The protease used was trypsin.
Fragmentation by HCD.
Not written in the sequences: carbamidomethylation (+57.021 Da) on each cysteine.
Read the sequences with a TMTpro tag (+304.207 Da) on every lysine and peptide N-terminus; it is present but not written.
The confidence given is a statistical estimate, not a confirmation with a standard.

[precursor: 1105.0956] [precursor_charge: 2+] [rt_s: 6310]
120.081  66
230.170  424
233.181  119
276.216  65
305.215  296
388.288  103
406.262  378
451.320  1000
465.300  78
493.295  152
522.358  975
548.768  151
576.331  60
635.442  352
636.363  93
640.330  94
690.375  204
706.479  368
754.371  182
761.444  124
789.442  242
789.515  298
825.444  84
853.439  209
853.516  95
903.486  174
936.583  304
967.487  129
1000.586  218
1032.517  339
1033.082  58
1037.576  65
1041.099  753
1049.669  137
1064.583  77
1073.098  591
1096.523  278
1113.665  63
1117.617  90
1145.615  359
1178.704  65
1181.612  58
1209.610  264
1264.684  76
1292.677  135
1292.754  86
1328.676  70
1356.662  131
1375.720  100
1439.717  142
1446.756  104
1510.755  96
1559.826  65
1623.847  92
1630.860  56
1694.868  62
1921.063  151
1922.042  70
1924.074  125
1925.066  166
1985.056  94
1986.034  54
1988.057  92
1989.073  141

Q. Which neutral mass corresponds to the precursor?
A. It is 2208.177 Da, since (m/z − 1.00728) × 2 gives that value.

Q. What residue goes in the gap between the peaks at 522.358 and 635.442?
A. The difference is 113.084, which corresponds to leucine or isoleucine (L/I), residue mass 113.084.

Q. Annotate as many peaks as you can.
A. [(120.081, "imm F"), (305.215, "tag ion"), (406.262, "b1"), (451.320, "y1"), (465.300, "a2"), (493.295, "b2"), (522.358, "y2"), (576.331, "b3-CH4SO"), (635.442, "y3"), (640.330, "b3"), (690.375, "b4-CH4SO"), (706.479, "y4"), (754.371, "b4"), (789.442, "b5-CH4SO"), (789.515, "y5-CH4SO"), (825.444, "a5"), (853.439, "b5"), (853.516, "y5"), (903.486, "b6-CH4SO"), (936.583, "y6-CH4SO"), (967.487, "b6"), (1000.586, "y6"), (1049.669, "y7-CH4SO"), (1073.098, "prec-CH4SO++"), (1096.523, "b7"), (1113.665, "y7"), (1145.615, "b8-CH4SO"), (1178.704, "y8-CH4SO"), (1181.612, "a8"), (1209.610, "b8"), (1292.677, "b9-CH4SO"), (1292.754, "y9-CH4SO"), (1439.717, "b10-CH4SO"), (1510.755, "b11-CH4SO"), (1623.847, "b12-CH4SO"), (1694.868, "b13-CH4SO")]

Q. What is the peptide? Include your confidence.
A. TSM(ox)NVNEIFM(ox)AIAK, very strong

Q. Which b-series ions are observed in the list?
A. b1, b2, b3, b4, b5, b6, b7 and b8.

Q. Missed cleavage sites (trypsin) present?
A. Zero missed sites.

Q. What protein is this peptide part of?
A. Ras-related protein Rab-5A (RAB5A, P20339, Homo sapiens), residues 166 to 179.